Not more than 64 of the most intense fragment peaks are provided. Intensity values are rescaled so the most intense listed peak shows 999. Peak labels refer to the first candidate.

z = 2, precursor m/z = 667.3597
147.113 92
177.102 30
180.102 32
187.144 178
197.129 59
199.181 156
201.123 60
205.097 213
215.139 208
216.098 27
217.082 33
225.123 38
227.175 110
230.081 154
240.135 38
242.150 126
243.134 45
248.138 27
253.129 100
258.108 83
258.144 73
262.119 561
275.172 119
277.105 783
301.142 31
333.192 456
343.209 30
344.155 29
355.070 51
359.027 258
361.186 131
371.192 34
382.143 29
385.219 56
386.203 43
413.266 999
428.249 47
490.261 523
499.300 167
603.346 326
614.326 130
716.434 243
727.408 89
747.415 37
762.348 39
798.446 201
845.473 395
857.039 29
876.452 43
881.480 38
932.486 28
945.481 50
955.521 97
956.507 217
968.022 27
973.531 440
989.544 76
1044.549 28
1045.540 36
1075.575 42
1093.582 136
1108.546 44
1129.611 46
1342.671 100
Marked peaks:
- 147.113: y1 +K
- 275.172: y2 +Q
- 490.261: y4 +SQ
- 603.346: y5 +L
- 716.434: y6 +L
- 845.473: y7 +E
- 973.531: y8 +Q
- 1129.611: y10 +GV
- 205.097: b2 +FG
- 262.119: b3 +G
- 361.186: b4 +V
- 258.144: y2-NH3
- 385.219: y3-H2O
- 386.203: y3-NH3
- 955.521: y8-H2O
- 956.507: y8-NH3
- 177.102: a2
- 333.192: a4
- 344.155: internal-SQQ
- 371.192: internal-QEL
Likeliest peptide: FGGVQELLSQQK (0.99)
Modifications: none | Chemical formula: C59H96N16O19 | Calculated mass: 1332.7038 Da | Explained intensity: 45% | Backbone bonds with an ion: 9 of 11 | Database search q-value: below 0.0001 | Protein match: ADP-ribose glycohydrolase OARD1 (Oard1, Q8R5F3) | Species: Mus musculus | Observed mass: 1332.705 Da | Stretches of unproven order: F1-G2, S9-Q10

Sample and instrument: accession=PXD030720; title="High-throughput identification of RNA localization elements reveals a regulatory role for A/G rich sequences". This sample is of Mus musculus origin. The sample: material: RNA pull-down eluate from differentiated neuronal cell lysate; extract: desthiobiotinylated RNA affinity purification. Digested with trypsin. Source instrument: Q Exactive HF. Charge deconvolution was applied to those fragments whose charge was readable.